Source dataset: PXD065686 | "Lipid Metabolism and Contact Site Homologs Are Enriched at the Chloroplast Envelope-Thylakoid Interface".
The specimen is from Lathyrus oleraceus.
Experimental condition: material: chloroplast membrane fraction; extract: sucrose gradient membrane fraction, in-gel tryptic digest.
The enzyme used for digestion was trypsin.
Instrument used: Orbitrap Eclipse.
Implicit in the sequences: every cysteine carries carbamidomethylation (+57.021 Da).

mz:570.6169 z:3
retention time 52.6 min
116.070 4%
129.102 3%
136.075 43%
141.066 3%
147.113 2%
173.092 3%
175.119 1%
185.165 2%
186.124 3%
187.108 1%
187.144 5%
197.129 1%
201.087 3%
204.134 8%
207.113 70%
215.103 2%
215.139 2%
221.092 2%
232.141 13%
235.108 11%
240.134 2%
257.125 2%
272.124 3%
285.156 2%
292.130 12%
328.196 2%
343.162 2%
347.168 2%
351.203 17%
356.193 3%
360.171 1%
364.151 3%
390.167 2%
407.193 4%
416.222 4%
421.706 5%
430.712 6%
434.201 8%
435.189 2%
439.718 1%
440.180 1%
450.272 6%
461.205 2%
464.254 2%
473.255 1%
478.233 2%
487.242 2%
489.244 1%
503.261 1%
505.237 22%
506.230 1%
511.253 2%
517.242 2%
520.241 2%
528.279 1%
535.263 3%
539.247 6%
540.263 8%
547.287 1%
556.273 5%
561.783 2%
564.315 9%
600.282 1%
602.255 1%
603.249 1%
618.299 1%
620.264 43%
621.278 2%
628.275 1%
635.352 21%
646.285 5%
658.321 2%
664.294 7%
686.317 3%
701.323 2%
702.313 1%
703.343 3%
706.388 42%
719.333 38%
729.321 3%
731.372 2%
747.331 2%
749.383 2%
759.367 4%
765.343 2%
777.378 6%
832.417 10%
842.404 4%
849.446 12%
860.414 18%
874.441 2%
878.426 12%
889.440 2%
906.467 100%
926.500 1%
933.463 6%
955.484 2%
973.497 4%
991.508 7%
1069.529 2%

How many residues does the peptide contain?
16 amino acid residues.

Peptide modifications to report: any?
None to report.

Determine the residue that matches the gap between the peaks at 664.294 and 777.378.
Measured gap 113.084 versus residue mass 113.084: a match to leucine or isoleucine (L/I).

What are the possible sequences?
EKGGYEITIVDASDGR (secure)

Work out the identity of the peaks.
136.08 -> Y immonium | 175.12 -> y1 | 232.14 -> y2 | 240.13 -> b2-H2O | 347.17 -> y3 | 360.17 -> y7^2 | 430.71 -> b8-H2O^2 | 434.20 -> y4 | 439.72 -> b8^2 | 505.24 -> y5 | 517.24 -> b5-H2O | 602.26 -> y6-H2O | 620.26 -> y6 | 646.29 -> b6-H2O | 664.29 -> b6 | 701.32 -> y7-H2O | 702.31 -> y7-NH3 | 719.33 -> y7 | 749.38 -> a7 | 759.37 -> b7-H2O | 777.38 -> b7 | 832.42 -> y8 | 860.41 -> b8-H2O | 878.43 -> b8 | 933.46 -> y9 | 973.50 -> b9-H2O | 991.51 -> b9

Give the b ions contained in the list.
b6, b7, b8 and b9.

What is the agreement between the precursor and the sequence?
Compared with the calculated m/z (570.6162), the error amounts to +1.2 ppm.